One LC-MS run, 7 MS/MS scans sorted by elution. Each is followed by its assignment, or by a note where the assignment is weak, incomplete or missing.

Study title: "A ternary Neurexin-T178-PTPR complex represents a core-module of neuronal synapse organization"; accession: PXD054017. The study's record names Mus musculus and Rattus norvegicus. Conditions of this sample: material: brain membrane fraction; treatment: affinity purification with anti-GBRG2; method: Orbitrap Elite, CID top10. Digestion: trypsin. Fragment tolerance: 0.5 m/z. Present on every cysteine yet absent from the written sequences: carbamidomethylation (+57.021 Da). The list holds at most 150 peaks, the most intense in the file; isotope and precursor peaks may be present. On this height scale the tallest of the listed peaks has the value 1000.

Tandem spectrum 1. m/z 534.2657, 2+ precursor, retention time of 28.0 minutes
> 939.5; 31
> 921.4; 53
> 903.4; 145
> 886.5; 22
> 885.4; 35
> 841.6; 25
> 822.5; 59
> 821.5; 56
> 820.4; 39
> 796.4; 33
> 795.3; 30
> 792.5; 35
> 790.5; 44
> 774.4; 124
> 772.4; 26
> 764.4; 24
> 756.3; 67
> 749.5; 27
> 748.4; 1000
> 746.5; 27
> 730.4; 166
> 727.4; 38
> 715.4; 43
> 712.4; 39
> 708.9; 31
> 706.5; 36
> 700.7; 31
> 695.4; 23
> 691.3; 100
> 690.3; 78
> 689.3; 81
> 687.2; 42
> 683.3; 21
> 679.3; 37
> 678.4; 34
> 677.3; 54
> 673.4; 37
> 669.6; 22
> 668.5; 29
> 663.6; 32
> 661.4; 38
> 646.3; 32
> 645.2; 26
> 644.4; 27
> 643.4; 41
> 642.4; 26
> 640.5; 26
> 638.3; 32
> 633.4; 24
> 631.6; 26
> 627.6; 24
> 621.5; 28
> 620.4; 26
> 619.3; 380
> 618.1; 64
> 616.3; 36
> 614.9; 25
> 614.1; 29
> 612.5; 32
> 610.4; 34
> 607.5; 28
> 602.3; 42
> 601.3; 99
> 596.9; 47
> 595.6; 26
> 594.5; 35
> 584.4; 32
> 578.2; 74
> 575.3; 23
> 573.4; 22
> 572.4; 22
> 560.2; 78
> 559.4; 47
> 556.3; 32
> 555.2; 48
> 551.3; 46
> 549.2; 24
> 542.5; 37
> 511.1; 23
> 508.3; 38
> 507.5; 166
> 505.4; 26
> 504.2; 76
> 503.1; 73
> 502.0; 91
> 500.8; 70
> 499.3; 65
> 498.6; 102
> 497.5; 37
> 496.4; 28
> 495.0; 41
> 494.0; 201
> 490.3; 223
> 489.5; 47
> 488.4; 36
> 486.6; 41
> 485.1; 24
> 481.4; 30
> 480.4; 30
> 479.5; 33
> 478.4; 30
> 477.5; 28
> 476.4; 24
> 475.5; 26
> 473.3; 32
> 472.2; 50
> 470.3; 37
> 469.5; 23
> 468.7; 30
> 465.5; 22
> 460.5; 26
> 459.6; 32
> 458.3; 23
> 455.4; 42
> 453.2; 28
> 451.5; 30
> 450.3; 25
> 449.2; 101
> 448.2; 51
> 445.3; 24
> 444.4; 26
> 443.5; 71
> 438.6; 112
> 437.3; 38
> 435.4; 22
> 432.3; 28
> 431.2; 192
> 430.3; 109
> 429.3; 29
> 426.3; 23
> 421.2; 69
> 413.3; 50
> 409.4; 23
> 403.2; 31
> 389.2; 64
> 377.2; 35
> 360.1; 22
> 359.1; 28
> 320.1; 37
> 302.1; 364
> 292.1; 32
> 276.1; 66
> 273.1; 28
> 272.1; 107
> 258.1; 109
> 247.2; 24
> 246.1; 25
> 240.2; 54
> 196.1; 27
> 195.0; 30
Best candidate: [+27.9949]-YKEETIEK (high, 85%)
Explained peaks: 748.4 [y6], 619.3 [y5], 302.1 [b2-H2O], 490.3 [y4], 431.2 [b3-H2O], 730.4 [y6-H2O], 903.4 [b7-H2O], 774.4 [b6-H2O], 438.6 [y7^2], 258.1 [y2-H2O], 449.2 [b3], 601.3 [y5-H2O], 560.2 [b4-H2O], 578.2 [b4], 421.2 [a3], 276.1 [y2], 389.2 [y3], 921.4 [b7], 320.1 [b2], 679.3 [b5], 792.5 [b6], 292.1 [a2], 432.3 [b3-H2O iso1], 749.5 [y6 iso1], 620.4 [y5 iso1], 450.3 [b3 iso1]

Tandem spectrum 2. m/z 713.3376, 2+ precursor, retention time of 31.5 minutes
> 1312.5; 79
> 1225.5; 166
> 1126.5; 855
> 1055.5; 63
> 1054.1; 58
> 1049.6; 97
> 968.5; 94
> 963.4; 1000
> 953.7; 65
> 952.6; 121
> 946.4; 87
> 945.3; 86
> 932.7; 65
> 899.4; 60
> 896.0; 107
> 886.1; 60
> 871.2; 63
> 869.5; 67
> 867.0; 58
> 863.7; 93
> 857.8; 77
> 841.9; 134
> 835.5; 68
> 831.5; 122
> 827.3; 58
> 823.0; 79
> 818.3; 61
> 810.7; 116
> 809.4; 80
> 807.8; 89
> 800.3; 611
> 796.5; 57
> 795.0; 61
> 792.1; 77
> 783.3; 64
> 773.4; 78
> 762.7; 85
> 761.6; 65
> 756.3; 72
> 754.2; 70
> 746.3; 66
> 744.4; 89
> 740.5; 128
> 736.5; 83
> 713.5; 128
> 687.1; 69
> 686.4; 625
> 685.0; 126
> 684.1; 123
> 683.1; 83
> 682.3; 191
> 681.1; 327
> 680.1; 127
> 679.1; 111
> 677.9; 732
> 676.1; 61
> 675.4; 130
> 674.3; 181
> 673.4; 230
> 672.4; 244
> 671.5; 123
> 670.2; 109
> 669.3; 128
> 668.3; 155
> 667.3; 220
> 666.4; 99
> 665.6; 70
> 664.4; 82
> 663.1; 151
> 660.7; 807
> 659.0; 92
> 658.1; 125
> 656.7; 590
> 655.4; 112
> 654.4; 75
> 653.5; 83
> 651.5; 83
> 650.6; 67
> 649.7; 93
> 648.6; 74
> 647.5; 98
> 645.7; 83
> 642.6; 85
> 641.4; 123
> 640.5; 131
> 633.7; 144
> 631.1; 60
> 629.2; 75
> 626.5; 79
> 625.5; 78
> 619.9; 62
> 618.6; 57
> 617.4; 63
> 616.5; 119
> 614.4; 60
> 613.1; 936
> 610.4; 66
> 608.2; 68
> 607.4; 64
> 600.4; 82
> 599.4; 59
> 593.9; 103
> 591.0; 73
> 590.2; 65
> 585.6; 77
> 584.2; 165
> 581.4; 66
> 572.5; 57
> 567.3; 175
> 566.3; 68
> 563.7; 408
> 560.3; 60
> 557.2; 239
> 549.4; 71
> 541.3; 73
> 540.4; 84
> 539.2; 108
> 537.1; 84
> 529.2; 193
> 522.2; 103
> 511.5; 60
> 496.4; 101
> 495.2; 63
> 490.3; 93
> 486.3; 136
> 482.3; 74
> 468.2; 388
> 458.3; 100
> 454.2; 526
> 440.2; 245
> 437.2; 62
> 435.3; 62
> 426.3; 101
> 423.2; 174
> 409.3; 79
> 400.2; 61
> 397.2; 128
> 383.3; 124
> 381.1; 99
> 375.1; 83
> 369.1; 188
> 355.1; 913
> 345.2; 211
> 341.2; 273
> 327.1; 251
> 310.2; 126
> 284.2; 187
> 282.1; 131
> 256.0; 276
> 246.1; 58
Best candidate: ISVYYNEASS[+27.9949]HK (low, 60%); alternatively ISVYYNEAS[+27.9949]SHK (very low, 30%)
These differ only in where the modification sits.
Explained peaks (first sequence): 963.4 [y8], 613.1 [y10^2], 1126.5 [y9], 686.4 [y6], 800.3 [y7], 656.7 [y11^2], 563.7 [y9^2], 468.2 [y4-H2O], 557.2 [y5], 284.2 [y2], 1225.5 [y10], 486.3 [y4], 282.1 [b3-H2O], 381.1 [y3-H2O], 946.4 [y8-NH3], 1312.5 [y11], 608.2 [b5-H2O], 869.5 [b7], 783.3 [y7-NH3]

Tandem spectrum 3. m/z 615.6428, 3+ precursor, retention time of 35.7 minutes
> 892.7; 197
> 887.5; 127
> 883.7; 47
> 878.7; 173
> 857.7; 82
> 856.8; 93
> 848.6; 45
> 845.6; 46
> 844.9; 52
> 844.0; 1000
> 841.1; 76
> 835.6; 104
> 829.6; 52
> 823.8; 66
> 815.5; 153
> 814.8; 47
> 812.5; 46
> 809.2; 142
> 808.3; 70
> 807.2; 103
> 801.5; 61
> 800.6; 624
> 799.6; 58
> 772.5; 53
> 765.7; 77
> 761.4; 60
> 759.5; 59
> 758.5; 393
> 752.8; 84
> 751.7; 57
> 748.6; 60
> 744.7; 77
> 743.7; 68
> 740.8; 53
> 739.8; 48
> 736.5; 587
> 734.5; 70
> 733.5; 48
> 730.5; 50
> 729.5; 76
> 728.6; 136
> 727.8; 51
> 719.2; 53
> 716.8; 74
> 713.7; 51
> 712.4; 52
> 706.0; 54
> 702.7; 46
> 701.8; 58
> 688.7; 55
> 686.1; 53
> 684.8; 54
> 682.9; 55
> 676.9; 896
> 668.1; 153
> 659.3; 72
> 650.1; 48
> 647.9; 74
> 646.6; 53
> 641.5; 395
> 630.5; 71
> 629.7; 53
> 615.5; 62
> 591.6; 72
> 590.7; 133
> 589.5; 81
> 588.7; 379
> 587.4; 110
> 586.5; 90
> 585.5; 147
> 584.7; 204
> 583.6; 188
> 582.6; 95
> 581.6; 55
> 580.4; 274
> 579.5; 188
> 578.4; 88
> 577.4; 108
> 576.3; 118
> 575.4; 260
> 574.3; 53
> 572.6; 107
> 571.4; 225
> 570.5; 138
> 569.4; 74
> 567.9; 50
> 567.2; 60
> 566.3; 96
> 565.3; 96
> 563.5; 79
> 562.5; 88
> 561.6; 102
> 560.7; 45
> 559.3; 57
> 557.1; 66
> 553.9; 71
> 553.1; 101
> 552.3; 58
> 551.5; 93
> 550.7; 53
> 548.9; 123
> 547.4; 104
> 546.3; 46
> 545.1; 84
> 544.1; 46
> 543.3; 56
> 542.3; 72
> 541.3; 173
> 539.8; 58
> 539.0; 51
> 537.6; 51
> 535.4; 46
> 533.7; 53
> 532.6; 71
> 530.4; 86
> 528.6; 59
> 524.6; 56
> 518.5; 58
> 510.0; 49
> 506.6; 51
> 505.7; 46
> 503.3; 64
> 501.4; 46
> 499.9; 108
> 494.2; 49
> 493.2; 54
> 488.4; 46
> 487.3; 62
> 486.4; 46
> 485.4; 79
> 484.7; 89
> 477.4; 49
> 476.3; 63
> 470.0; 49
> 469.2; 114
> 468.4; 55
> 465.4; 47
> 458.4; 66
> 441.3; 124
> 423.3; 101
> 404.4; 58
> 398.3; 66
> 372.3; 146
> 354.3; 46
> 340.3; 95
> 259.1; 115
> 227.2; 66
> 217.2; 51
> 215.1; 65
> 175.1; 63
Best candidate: ASGNYATVISHNPETKK[+27.9949] (low, 55%); alternatively ASGNYATVISHNPET[+27.9949]KK (very low, 25%)
These differ only in where the modification sits.
Explained peaks (first sequence): 844.0 [y15^2], 676.9 [y12^2], 641.5 [y11^2], 758.5 [y13^2], 541.3 [y9^2], 815.5 [y14^2], 590.7 [y10^2], 887.5 [y16^2], 551.5 [b11^2], 484.7 [y8^2], 175.1 [y1], 493.2 [b5]

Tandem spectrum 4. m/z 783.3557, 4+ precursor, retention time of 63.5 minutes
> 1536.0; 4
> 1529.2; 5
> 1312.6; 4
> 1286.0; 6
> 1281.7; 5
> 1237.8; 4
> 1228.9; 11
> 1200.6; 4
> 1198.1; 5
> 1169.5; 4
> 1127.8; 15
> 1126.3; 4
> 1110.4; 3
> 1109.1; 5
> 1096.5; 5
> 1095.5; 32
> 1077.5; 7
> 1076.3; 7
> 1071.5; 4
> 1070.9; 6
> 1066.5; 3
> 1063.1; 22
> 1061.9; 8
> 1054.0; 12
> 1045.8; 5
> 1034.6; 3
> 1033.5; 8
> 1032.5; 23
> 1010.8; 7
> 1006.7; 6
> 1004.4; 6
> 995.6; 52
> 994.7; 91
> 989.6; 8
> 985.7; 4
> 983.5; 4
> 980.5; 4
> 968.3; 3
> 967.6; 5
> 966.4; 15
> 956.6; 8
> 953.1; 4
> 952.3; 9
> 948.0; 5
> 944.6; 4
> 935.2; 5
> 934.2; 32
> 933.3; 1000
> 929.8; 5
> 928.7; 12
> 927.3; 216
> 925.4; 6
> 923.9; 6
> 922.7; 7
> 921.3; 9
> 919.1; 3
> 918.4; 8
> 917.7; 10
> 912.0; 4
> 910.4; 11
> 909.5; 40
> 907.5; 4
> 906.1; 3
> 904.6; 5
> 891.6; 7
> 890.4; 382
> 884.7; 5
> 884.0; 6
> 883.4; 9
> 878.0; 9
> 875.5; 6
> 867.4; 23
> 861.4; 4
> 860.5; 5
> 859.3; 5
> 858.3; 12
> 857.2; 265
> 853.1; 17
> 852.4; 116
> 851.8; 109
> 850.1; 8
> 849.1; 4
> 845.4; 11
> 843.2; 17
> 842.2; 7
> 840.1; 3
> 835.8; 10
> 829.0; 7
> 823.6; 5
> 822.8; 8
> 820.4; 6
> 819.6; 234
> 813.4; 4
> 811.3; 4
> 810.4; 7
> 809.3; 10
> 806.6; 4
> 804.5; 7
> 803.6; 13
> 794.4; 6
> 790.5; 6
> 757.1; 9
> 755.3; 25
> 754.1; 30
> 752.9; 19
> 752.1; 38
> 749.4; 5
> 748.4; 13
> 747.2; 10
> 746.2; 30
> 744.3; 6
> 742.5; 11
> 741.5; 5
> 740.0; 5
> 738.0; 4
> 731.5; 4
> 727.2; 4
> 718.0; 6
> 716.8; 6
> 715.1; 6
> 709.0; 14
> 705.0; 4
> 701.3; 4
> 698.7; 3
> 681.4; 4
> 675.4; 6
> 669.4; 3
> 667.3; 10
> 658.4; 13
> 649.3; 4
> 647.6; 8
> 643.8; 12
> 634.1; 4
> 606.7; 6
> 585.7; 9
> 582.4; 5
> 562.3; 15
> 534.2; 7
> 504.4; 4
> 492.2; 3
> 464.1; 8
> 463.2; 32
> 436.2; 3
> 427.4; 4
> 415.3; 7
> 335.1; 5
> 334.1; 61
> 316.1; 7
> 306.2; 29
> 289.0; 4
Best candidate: FWEVISDEHGIDPTGS[+27.9949]YHGDSDLQLER (moderate, 65%); alternatively FWEVISDEHGIDPTGSYHGDS[+27.9949]DLQLER (very low, 10%); alternatively FWEVISDEHGIDPT[+27.9949]GSYHGDSDLQLER (very low, 10%)
These differ only in where the modification sits.
Explained peaks (first sequence): 933.3 [y25^3], 890.4 [y24^3], 857.2 [y23^3], 819.6 [y22^3], 927.3 [y25-H2O^3], 852.4 [y15^2], 994.7 [y18^2], 334.1 [b2], 909.5 [y16^2], 752.1 [y20^3], 463.2 [b3], 746.2 [y20-H2O^3], 306.2 [a2], 1032.5 [y9], 1063.1 [y19^2], 1033.5 [y9 iso1], 464.1 [b3 iso1]

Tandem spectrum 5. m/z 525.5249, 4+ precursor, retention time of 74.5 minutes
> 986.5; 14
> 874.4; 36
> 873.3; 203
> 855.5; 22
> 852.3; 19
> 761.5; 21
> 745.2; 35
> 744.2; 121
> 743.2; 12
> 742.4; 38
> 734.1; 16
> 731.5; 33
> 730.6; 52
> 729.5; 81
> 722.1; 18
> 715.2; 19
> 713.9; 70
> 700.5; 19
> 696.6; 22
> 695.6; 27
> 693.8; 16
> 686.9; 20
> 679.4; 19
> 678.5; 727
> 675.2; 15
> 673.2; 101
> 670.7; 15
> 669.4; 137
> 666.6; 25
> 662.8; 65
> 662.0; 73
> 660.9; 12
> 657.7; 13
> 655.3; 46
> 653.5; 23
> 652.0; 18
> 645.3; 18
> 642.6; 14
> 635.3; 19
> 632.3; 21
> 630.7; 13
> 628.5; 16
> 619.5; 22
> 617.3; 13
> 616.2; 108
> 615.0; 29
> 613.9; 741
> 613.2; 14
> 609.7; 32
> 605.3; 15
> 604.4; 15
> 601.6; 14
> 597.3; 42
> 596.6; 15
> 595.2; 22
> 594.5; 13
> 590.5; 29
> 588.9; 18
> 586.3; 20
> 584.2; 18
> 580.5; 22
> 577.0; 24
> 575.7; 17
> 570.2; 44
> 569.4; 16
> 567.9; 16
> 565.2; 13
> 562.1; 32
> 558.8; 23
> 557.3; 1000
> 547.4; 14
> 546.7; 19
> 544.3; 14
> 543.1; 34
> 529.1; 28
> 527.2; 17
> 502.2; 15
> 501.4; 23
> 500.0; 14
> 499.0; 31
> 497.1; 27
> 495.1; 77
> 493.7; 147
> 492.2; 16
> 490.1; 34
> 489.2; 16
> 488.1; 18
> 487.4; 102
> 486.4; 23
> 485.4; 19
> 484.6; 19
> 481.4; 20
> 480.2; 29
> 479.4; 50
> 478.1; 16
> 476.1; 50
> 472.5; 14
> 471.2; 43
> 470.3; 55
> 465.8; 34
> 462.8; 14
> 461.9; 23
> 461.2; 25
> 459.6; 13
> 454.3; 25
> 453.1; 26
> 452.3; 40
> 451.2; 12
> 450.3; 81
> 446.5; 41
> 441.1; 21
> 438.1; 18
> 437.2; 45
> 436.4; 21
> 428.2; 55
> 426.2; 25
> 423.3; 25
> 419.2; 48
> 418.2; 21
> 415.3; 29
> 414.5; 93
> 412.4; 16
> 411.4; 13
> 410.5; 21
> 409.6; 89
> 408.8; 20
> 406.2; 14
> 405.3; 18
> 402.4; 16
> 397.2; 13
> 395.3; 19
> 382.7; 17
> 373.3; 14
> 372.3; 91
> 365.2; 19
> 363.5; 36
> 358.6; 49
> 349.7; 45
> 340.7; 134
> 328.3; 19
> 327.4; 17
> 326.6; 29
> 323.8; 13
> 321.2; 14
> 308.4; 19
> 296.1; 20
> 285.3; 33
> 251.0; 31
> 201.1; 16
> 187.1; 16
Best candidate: [+27.9949]-GHYTEGAELVDAVLDVVRK (moderate, 80%); alternatively GHYT[+27.9949]EGAELVDAVLDVVRK (very low, 10%)
These differ only in where the modification sits.
Explained peaks (first sequence): 557.3 [y10^2], 613.9 [y11^2], 678.5 [y12^2], 873.3 [b8], 493.7 [b9^2], 669.4 [y12-H2O^2], 744.2 [b7], 616.2 [b5], 673.2 [b6], 372.3 [y10^3], 409.6 [y11^3], 729.5 [y6], 450.3 [y8^2], 713.9 [y13^2], 655.3 [b6-H2O], 874.4 [b8 iso1], 745.2 [b7 iso1], 501.4 [y4], 617.3 [b5 iso1]

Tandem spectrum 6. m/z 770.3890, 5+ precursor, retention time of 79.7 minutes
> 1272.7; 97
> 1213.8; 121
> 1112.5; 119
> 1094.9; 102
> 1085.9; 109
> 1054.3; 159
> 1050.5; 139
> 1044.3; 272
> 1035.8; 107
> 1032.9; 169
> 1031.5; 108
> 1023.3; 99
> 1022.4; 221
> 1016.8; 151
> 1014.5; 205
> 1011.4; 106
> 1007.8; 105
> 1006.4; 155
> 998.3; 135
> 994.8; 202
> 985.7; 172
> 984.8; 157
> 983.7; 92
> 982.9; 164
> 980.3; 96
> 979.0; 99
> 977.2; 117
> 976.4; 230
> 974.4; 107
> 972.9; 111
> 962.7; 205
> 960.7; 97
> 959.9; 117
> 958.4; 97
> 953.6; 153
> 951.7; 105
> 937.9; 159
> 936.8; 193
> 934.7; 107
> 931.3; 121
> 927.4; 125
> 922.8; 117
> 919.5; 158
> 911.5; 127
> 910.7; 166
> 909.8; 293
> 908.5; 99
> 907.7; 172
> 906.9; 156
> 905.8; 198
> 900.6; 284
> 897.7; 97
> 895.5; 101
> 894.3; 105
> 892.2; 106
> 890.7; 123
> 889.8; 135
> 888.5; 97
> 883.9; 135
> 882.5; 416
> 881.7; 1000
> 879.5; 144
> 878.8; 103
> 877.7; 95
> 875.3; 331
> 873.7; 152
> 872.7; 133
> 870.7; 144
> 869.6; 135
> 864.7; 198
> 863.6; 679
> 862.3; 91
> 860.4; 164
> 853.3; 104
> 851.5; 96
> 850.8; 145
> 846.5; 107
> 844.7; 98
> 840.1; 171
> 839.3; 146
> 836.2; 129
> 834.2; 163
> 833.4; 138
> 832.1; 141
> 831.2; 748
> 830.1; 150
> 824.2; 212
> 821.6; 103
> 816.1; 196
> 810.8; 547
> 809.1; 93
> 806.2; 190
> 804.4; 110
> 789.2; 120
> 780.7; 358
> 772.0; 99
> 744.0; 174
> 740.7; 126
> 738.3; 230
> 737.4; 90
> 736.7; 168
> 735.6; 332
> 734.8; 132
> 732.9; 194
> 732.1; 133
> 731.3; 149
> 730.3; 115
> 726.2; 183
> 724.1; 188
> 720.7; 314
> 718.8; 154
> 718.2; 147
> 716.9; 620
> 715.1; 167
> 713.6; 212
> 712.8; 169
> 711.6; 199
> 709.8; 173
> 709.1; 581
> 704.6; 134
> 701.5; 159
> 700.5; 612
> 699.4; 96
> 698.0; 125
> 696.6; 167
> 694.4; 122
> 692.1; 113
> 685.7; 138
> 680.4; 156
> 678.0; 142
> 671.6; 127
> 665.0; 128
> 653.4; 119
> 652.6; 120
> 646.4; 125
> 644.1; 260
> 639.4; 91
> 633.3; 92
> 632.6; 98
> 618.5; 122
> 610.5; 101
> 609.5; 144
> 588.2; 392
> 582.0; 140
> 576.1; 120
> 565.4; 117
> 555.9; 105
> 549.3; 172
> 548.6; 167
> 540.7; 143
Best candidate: unassigned

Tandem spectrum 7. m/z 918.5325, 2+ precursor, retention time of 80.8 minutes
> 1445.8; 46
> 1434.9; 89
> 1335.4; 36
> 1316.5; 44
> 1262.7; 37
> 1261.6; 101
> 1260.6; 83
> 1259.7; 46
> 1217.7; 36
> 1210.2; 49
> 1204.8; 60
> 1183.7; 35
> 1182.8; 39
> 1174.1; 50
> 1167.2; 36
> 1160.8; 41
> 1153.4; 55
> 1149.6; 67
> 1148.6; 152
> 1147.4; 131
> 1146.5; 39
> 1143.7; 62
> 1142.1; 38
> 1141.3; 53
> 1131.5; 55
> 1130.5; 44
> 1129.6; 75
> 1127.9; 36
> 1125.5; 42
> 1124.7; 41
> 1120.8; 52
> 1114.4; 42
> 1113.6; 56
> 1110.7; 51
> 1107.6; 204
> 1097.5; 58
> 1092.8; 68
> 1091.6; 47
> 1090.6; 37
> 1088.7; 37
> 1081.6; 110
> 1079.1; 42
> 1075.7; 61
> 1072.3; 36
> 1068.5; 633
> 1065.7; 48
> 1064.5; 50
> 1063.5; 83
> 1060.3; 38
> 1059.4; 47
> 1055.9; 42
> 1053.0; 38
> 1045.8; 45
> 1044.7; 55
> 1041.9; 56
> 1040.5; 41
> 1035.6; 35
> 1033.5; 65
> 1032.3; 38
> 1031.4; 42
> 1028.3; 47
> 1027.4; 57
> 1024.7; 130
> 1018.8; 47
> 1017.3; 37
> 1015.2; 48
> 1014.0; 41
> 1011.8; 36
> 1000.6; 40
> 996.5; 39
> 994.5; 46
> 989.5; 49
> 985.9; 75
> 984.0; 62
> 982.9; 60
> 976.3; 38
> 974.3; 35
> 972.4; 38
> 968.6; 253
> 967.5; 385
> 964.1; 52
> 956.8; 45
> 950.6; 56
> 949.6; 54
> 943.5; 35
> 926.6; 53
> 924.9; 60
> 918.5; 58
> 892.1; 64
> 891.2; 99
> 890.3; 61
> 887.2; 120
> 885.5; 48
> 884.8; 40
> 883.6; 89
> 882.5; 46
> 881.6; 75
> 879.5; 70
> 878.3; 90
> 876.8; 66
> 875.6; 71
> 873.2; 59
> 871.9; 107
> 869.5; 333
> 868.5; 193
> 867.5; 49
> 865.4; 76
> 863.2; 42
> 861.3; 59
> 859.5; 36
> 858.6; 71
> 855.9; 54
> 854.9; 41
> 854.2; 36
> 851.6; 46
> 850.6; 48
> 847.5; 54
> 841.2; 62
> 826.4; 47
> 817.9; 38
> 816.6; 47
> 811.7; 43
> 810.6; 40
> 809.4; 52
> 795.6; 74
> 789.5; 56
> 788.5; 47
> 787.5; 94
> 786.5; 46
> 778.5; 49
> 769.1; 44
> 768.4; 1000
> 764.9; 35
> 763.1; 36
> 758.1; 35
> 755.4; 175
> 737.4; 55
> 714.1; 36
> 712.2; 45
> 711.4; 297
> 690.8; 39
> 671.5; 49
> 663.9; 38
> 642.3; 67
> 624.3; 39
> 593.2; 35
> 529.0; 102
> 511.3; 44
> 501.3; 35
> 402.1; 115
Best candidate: [+27.9949]-QLDSGLLLVTGPLVINR (high, 85%)
Explained peaks: 768.4 [y7], 1068.5 [b10], 967.5 [b9], 869.5 [y8], 711.4 [y6], 968.6 [y9], 1107.6 [b11-H2O], 868.5 [b8], 755.4 [b7], 402.1 [y3], 1081.6 [y10], 529.0 [b5], 1434.9 [b14 or y14-NH3], 642.3 [b6], 737.4 [b7-H2O], 712.2 [y6 iso1], 1125.5 [b11], 624.3 [b6-H2O], 501.3 [y4]